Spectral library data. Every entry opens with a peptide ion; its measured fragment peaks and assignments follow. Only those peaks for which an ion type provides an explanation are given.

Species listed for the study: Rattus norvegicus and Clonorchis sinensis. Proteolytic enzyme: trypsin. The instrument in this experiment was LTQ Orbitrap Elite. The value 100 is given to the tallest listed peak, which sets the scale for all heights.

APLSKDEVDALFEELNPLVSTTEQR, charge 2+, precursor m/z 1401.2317
120.082	11 [F immonium]
141.103	63 [a2]
158.092	12 [y1-NH3]
169.098	100 [b2]
175.120	61 [y1]
183.150	42 [internal-PL-CO]
198.125	9 [internal-SK-H2O]
211.146	45 [internal-PL]
216.136	60 [internal-SK]
244.130	10 [internal-KD]
245.077	12 [internal-DE]
264.172	30 [b3-H2O]
277.119	9 [internal-FE]
280.168	13 [internal-PLS-H2O]
282.182	24 [b3]
286.150	15 [y2-NH3]
298.177	28 [internal-PLS]
300.156	10 [internal-DAL]
303.179	72 [y2]
310.216	12 [internal-PLV]
313.151	15 [internal-SKD-H2O]
331.162	20 [internal-SKD]
341.221	9 [a4]
351.206	10 [b4-H2O]
369.215	21 [b4]
426.274	16 [internal-PLSK]
432.218	12 [y3]
460.208	8 [internal-SKDE]
497.310	12 [b5]
533.270	14 [y4]
541.299	14 [internal-PLSKD]
594.328	19 [b6-H2O]
612.340	25 [b6]
634.312	16 [y5]
670.342	14 [internal-PLSKDE]
704.325	9 [y6-NH3]
721.355	49 [y6]
723.366	9 [b7-H2O]
741.378	17 [b7]
820.418	22 [y7]
955.472	12 [b9]
1013.531	13 [y9-NH3]
1026.505	8 [b10]
1030.558	95 [y9]
1144.601	37 [y10]
1257.693	30 [y11]
1369.691	10 [y12-NH3]
1386.740	33 [y12]
1515.770	22 [y13]
1662.838	40 [y14]
1775.909	17 [y15]
1846.976	37 [y16]
1962.009	21 [y17]
1963.010	36 [y17 isotope]
Posterior probability: 99%

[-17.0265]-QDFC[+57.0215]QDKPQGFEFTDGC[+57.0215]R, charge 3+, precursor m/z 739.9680
101.070	8 [Q immonium]
102.054	4 [E immonium]
112.086	4 [R-NH3 immonium]
120.080	100 [F immonium]
133.042	28 [C(cam) immonium]
158.091	4 [y1-NH3]
175.117	15 [y1]
283.140	5 [internal-PQG]
318.121	3 [y2-NH3]
374.132	4 [b3]
392.169	31 [y3]
404.120	4 [internal-C[+57.0215]QD]
507.192	8 [y4]
608.241	7 [y5]
755.308	9 [y6]
866.335	4 [y7-H2O]
884.343	5 [y7]
1088.439	3 [y9]
1089.433	4 [y9 isotope]
1313.534	3 [y11]
Posterior probability: 99%

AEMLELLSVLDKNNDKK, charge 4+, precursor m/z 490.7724
102.055	57 [E immonium]
104.053	54 [M immonium]
129.103	89 [y1-H2O]
130.087	24 [y1-NH3]
147.114	38 [y1]
173.093	78 [a2]
174.094	5 [a2 isotope]
187.109	42 [y3-NH3++]
201.088	100 [b2]
244.131	23 [y4-NH3++]
257.199	7 [y2-H2O]
275.209	35 [y2]
282.184	11 [internal-LSV-H2O]
300.191	5 [internal-LSV]
332.130	39 [b3]
344.119	6 [internal-NND]
356.165	5 [internal-EML-H2O]
356.221	10 [internal-LEL]
358.173	7 [internal-DKN]
373.715	7 [y6++]
374.177	26 [internal-EML]
390.234	5 [y3]
415.222	7 [internal-SVLD]
431.228	8 [y7++]
471.255	6 [internal-LDKN]
472.218	14 [internal-DKNN]
479.256	5 [y8-NH3++]
487.254	7 [y4-NH3]
487.771	21 [y8++]
504.284	10 [y4]
537.298	6 [y9++]
574.257	12 [b5]
580.823	10 [y10++]
600.316	10 [y5-H2O]
601.300	11 [y5-NH3]
618.324	23 [y5]
687.336	5 [b6]
729.390	6 [y6-NH3]
746.420	23 [y6]
844.426	6 [y7-NH3]
861.448	32 [y7]
974.534	21 [y8]
Posterior probability: 99%